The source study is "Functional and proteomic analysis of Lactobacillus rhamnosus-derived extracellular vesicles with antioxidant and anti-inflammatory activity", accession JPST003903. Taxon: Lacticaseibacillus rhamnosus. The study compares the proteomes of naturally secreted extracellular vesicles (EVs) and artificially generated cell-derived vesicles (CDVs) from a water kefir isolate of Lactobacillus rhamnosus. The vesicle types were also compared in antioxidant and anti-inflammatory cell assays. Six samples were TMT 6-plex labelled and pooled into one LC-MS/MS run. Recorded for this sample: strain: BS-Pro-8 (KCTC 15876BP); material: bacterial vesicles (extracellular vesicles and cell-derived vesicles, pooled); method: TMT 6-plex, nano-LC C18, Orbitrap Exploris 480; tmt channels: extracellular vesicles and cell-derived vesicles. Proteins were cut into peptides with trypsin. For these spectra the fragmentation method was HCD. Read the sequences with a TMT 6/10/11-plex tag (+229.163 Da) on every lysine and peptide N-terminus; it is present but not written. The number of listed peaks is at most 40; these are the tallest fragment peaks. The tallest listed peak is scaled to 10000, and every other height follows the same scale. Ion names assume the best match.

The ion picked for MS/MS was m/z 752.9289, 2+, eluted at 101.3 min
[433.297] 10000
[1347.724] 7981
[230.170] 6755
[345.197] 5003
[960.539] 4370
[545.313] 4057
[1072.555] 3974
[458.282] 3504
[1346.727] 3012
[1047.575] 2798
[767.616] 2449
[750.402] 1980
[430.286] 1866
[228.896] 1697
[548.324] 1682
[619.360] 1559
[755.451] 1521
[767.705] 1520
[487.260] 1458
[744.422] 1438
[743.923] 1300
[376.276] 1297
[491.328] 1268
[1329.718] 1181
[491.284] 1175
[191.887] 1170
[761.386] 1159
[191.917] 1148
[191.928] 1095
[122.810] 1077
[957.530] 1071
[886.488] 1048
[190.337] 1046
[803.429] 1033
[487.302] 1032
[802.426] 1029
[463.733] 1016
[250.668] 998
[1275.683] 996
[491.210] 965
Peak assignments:
* 433.30 = y2
* 230.17 = intact tag
* 345.20 = b1
* 960.54 = y7
* 545.31 = b3
* 1072.56 = b8
* 458.28 = b2
* 1047.58 = y8
* 750.40 = y5
* 430.29 = a2
* 548.32 = y3
* 619.36 = y4
* 755.45 = b5
* 744.42 = precursor-H2O++ isotope
* 743.92 = precursor-H2O++
* 376.28 = y1
* 957.53 = b7
* 886.49 = b6
Sequences that fit:
1. DISPLMADGK: 99%
Elemental formula: C60[13C]8H115N13[15N]2O20S | Monoisotopic mass: 1503.8373 Da | Precursor error: +4.0 ppm | Share of listed intensity explained: 61% | Cleavages seen: 8 of 9 | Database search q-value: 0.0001 | From protein: Adenine phosphoribosyltransferase (apt, A0AAQ2MYP3) | Position in protein: 24-33 | Protein's organism: Lacticaseibacillus rhamnosus